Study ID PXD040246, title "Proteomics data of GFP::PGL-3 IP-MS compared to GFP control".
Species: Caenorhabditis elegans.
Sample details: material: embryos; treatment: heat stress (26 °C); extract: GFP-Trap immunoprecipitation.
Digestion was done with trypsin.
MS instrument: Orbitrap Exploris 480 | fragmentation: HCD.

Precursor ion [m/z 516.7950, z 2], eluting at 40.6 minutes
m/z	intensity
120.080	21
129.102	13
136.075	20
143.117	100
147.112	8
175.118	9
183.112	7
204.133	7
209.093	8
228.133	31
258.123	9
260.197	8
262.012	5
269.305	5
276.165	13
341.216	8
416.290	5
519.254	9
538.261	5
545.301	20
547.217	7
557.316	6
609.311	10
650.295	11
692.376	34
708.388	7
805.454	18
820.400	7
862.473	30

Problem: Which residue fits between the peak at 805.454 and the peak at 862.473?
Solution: A residue mass of 57.021, that of glycine (G), matches the observed gap of 57.019.

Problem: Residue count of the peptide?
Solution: 10 residues in total.

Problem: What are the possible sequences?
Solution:
1) AVGLFGVNQK | very strong, 99%

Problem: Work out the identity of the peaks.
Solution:
mz,ion
120.080,imm. F
129.102,y1-18
143.117,a2
147.112,y1
228.133,b3
341.216,b4
545.301,b6
805.454,y7
862.473,y8

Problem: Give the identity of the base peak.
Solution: The signal at m/z 143.117 corresponds to a2, namely the first 2 residues (AV), charge 1+, minus CO.

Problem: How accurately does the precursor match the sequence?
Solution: Error in ppm: -0.9 (calculated m/z 516.7955).

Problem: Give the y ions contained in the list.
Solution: y1, y7 and y8.

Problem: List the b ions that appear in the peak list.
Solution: b3, b4 and b6.